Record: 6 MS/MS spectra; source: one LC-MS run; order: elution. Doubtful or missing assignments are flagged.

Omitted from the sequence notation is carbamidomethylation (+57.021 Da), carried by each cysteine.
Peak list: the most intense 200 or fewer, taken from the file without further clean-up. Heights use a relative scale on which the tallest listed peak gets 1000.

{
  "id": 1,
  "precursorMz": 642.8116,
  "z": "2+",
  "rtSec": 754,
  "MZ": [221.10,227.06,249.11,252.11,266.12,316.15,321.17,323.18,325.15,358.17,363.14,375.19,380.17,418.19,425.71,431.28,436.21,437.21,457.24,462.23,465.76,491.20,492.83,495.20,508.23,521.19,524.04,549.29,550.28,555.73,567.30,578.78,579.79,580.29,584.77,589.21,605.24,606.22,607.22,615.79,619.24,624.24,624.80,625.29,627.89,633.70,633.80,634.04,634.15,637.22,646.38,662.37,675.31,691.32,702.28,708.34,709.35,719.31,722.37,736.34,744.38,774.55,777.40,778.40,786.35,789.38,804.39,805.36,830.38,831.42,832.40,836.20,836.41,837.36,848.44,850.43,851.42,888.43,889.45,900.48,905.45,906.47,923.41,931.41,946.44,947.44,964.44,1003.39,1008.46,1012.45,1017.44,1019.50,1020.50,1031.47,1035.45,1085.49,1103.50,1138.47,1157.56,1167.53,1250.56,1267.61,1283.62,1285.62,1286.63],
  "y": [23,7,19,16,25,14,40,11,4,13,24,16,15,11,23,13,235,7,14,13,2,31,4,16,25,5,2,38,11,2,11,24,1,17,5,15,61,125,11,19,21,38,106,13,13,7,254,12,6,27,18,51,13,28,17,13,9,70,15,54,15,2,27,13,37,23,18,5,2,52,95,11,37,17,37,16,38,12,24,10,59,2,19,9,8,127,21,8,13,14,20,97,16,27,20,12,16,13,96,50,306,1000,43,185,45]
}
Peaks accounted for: 321.17: y3, 436.21: y4, 549.29: y5, 662.37: y6, 777.40: y7, 905.45: y8, 1019.50: y9, 578.78: y10^2, 266.12: b2, 380.17: b3, 508.23: b4, 736.34: b6, 964.44: b8, 418.19: y4-H2O, 888.43: y8-NH3, 363.14: b3-NH3, 491.20: b4-NH3, 605.24: b5-H2O, 606.22: b5-NH3, 719.31: b6-NH3, 831.42: b7-H2O, 832.40: b7-NH3, 946.44: b8-H2O, 947.44: b8-NH3, 708.34: a6, 633.80: p-H2O^2, 316.15: internal IN[Deamidated]S, 437.21: y4+i, 607.22: b5-NH3+i, 709.35: a6+i, 778.40: y7+i, 1020.50: y9+i
Matches:
1) QHNQDLIN[Deamidated]SSK: confident, 99%
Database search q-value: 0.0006

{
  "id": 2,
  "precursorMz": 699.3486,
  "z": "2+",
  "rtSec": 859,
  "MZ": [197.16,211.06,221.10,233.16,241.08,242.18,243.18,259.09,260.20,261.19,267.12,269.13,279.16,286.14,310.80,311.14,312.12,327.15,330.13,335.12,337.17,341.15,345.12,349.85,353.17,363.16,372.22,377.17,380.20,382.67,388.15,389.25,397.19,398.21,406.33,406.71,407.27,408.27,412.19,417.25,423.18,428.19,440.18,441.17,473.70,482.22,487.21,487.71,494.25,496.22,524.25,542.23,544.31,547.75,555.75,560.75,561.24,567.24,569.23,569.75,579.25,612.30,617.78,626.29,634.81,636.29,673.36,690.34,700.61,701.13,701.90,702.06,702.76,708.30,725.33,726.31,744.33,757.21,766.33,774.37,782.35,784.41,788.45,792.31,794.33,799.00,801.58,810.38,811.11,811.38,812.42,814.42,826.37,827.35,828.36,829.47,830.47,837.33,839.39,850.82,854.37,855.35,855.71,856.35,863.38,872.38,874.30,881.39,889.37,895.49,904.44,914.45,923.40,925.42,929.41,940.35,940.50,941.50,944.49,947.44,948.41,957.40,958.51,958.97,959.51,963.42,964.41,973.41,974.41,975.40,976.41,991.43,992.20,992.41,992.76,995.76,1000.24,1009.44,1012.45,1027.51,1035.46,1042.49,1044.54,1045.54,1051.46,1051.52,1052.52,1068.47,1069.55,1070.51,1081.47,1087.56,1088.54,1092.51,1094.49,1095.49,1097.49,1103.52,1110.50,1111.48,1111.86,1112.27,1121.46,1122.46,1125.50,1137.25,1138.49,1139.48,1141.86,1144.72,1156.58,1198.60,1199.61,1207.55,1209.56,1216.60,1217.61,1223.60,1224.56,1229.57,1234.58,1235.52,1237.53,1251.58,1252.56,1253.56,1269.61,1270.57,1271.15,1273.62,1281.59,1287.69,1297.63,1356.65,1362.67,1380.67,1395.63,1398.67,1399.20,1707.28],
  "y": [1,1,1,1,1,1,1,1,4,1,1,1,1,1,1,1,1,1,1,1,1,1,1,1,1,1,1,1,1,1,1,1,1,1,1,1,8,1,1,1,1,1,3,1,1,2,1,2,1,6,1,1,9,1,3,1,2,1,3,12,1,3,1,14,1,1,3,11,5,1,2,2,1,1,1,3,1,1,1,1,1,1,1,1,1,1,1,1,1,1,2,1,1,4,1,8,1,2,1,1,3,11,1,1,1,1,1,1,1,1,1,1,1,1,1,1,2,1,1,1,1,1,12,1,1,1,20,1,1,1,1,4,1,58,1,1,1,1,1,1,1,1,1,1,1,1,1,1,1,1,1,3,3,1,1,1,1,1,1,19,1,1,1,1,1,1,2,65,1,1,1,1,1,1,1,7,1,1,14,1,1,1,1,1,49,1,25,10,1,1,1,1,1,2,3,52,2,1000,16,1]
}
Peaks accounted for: 260.20: y2, 407.27: y3, 673.36: y5, 829.47: y6, 958.51: y7, 1087.56: y8, 1198.60: y9, 1269.61: y10, 311.14: b3, 440.18: b4, 569.23: b5, 725.33: b6, 363.16: b6^2, 854.37: b7, 991.43: b8, 496.22: b8^2, 1138.49: b9, 569.75: b9^2, 1251.58: b10, 626.29: b10^2, 940.50: y7-H2O, 1069.55: y8-H2O, 1070.51: y8-NH3, 708.30: b6-NH3, 837.33: b7-NH3, 973.41: b8-H2O, 974.41: b8-NH3, 487.21: b8-H2O^2, 487.71: b8-NH3^2, 1121.46: b9-NH3, 560.75: b9-H2O^2, 561.24: b9-NH3^2, 617.78: b10-NH3^2, 826.37: a7, 690.34: p-H2O^2, 408.27: y3+i, 830.47: y6+i, 941.50: y7-H2O+i, 959.51: y7+i, 1122.46: b9-NH3+i, 1199.61: y9+i
Matches:
1) QAE[Dehydrated]EEREHFLK: doubtful, 20%
2) QAEE[Dehydrated]EREHFLK: doubtful, 20%
Same sequence; the site is what is uncertain.

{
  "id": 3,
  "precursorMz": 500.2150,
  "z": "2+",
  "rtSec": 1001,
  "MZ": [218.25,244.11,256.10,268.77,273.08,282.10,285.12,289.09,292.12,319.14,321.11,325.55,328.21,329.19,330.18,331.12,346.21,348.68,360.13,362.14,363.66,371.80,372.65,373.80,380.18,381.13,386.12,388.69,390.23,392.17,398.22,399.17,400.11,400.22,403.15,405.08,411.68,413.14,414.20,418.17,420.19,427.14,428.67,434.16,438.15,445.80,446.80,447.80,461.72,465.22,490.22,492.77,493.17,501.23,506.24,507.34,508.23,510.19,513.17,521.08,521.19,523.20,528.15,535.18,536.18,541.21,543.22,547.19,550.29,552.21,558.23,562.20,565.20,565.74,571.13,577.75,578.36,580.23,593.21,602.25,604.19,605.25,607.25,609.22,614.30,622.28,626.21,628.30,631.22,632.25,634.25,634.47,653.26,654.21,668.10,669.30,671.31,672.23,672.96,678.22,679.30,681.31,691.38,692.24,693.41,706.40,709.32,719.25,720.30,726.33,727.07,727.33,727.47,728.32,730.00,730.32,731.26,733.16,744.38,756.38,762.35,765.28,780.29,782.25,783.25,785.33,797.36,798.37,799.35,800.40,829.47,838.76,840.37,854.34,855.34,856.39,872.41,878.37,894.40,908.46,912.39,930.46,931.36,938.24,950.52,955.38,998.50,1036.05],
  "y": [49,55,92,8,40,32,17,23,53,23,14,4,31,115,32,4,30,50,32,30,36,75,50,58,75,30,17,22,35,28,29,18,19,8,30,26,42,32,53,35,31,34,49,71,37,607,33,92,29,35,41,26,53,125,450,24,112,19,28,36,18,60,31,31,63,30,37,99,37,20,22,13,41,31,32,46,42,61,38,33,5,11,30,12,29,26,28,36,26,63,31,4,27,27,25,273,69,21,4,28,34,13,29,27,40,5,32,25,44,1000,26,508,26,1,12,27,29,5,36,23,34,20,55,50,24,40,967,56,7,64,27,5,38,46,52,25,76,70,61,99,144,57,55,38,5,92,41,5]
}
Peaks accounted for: 346.21: y3, 506.24: y4, 669.30: y5, 726.33: y6, 363.66: y6^2, 797.36: y7, 912.39: y8, 331.12: b4, 654.21: b6, 329.19: y3-NH3, 523.20: internal YCQA, 727.33: y6+i, 798.37: y7+i
Matches:
1) SDAGYCQAK: confident, 99%
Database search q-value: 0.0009
Taxon: Flavobacterium johnsoniae

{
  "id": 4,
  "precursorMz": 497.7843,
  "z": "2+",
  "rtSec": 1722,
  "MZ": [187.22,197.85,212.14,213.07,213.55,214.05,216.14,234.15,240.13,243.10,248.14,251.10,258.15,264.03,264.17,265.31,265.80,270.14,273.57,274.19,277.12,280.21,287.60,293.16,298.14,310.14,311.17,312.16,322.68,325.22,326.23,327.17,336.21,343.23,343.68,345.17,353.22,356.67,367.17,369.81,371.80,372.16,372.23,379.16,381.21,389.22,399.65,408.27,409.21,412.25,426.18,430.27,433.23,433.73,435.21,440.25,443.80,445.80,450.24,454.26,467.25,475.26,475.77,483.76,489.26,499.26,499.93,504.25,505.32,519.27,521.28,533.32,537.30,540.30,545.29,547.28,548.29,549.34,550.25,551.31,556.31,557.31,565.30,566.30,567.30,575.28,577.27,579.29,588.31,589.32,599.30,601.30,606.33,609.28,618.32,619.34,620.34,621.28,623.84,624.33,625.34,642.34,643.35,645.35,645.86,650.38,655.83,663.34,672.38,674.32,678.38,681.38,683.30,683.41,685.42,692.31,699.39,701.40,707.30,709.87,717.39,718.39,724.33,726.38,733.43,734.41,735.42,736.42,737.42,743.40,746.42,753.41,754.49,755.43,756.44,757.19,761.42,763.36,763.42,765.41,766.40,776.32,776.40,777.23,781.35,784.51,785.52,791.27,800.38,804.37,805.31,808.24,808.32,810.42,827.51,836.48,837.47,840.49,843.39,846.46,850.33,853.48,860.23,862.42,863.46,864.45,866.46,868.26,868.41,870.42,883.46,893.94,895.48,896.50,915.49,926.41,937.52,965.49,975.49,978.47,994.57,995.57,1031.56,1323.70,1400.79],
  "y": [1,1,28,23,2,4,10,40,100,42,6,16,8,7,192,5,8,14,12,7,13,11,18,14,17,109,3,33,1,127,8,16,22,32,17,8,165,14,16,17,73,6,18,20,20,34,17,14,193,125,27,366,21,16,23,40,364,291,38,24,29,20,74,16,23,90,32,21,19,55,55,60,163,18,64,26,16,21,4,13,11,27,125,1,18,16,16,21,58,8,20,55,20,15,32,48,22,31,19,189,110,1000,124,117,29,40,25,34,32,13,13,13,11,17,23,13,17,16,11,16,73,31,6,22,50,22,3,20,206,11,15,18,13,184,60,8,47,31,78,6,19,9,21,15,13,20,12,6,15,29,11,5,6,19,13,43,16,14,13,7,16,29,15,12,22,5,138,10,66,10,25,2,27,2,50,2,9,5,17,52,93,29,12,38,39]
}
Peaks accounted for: 234.15: y2, 430.27: y4, 545.29: y5, 642.34: y6, 755.43: y7, 240.13: b3, 353.22: b4, 565.30: b6, 761.42: b8, 216.14: y2-H2O, 412.25: y4-H2O, 624.33: y6-H2O, 737.42: y7-H2O, 836.48: y8-H2O, 837.47: y8-NH3, 547.28: b6-H2O, 743.40: b8-H2O, 212.14: a3, 325.22: a4, 537.30: a6, 310.14: internal PDP, 312.16: internal DPV, 409.21: internal PDPV, 440.25: internal DPVK, 326.23: a4+i, 548.29: b6-H2O+i, 566.30: b6+i, 625.34: y6-H2O+i, 643.35: y6+i, 756.44: y7+i
Matches:
1) GT[Dehydrated]VLPDPVKS: leaning, 80%

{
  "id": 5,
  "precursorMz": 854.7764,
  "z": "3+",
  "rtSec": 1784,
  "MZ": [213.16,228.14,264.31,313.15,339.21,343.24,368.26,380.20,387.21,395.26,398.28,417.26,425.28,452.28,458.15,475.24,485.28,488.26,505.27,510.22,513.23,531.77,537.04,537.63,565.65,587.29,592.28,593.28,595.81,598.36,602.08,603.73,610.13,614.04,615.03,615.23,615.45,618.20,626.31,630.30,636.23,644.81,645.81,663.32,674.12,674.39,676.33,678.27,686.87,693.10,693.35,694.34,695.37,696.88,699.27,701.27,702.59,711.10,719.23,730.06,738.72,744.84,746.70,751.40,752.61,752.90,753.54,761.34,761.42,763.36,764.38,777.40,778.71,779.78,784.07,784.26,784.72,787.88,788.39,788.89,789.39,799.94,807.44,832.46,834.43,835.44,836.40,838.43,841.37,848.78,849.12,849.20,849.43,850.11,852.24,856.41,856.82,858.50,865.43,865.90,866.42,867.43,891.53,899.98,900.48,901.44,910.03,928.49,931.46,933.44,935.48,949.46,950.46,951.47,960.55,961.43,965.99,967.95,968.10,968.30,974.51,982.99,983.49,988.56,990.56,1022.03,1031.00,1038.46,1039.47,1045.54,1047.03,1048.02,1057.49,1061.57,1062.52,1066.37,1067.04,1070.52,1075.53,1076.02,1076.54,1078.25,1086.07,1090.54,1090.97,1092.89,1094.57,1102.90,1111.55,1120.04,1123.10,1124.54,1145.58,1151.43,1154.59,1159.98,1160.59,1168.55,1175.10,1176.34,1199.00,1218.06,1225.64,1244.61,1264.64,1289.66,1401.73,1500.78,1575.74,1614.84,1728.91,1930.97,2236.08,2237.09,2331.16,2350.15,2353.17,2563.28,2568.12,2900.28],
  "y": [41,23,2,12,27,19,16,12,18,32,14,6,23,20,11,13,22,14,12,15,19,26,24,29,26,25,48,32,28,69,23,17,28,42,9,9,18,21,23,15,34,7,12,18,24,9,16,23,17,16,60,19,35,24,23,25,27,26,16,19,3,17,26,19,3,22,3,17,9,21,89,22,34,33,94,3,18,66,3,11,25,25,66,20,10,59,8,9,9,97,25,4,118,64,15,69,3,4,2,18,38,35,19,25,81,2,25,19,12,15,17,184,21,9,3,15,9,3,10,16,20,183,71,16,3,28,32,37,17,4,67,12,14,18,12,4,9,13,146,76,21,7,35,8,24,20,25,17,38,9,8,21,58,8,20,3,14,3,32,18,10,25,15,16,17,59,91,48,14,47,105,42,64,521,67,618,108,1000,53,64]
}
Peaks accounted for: 505.27: y4, 592.28: y5, 693.35: y6, 764.38: y7, 949.46: y9, 475.24: y9^2, 531.77: y10^2, 595.81: y11^2, 787.88: y15^2, 901.44: y17^2, 982.99: y18^2, 1047.03: y19^2, 1075.53: y20^2, 2237.09: y21, 2350.15: y22, 784.07: y22^3, 213.16: b2, 598.36: b6, 761.42: b7, 832.46: b8, 988.56: b9, 686.87: b13^2, 1500.78: b14, 807.44: b15^2, 899.98: b17^2, 935.48: b18^2, 931.46: y9-H2O, 1045.54: y10-NH3, 587.29: y11-NH3^2, 1244.61: y12-NH3, 1067.04: y20-NH3^2, 395.26: b4-H2O, 452.28: b5-H2O, 848.78: p-H2O^3, 513.23: internal PTDAQ, 626.31: internal PTDAQI, 593.28: y5+i, 849.12: p-H2O^3+i, 950.46: y9+i, 951.47: y9+2i, 983.49: y18^2+i
Matches:
1) IVLSGQYARPTDAQINAATSQTQ[Deamidated]K: tentative, 50%
2) IVLSGQYARPTDAQINAATSQ[Deamidated]TQK: tentative, 45%
Same sequence; the site is what is uncertain.

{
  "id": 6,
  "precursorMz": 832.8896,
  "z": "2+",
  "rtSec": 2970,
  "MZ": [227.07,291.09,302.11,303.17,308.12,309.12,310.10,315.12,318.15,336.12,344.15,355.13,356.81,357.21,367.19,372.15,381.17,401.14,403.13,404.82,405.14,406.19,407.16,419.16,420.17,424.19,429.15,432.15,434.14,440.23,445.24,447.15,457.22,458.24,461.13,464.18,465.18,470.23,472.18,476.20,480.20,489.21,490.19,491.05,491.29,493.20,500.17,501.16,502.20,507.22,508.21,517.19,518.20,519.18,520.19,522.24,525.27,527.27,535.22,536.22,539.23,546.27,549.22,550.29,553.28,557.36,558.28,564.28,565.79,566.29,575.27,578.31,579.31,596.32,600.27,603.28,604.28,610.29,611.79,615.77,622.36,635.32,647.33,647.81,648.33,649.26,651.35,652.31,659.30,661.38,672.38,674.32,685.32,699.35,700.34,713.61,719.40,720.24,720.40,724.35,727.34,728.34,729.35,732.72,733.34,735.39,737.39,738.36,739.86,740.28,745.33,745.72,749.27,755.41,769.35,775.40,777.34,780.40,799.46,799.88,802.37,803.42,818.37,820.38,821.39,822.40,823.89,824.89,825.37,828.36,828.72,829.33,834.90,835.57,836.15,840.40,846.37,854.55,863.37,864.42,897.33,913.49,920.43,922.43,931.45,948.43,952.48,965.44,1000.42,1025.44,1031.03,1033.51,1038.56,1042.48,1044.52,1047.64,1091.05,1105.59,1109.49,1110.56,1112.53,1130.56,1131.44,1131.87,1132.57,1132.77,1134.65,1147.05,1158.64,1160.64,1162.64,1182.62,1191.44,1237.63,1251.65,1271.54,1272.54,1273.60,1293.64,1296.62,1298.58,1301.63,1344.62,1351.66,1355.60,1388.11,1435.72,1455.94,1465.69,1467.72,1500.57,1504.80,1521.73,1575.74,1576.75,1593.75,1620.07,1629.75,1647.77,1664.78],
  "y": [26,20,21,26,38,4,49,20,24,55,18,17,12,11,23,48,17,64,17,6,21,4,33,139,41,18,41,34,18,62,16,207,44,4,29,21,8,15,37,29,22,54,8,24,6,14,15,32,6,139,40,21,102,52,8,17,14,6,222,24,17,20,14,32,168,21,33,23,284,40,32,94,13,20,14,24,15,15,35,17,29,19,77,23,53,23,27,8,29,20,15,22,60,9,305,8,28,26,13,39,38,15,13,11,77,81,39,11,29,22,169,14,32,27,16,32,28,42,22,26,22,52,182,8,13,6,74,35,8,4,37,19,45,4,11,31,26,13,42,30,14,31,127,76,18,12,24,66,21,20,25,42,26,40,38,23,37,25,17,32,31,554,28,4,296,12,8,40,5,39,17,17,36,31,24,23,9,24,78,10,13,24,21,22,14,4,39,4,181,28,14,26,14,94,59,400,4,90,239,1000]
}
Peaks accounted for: 367.19: y3, 553.28: y4, 700.34: y5, 920.43: y7, 1033.51: y8, 1130.56: y9, 565.79: y9^2, 1293.64: y10, 647.33: y10^2, 1465.69: y12, 733.34: y12^2, 1593.75: y13, 372.15: b4, 535.22: b5, 802.37: b8, 965.44: b9, 1112.53: b10, 1298.58: b11, 1355.60: b12, 846.37: y6-NH3, 355.13: b4-NH3, 518.20: b5-NH3, 727.34: b7-H2O, 344.15: a4, 507.22: a5, 823.89: p-H2O^2, 1664.78: p, 318.15: internal GYP, 464.18: internal QN[Deamidated]GY, 465.18: internal QN[Deamidated]GY+i, 566.29: y9^2+i, 728.34: b7-H2O+i, 729.35: b7-H2O+2i
Matches:
1) AQN[Deamidated]GYPLGYFWGYK: fairly confident, 95%
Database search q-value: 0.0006

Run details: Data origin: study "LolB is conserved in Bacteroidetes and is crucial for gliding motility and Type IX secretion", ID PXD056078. The biological source of the sample is Flavobacterium johnsoniae. Digestion of the proteins employed trypsin. Tandem mass spectra were obtained on timsTOF Pro.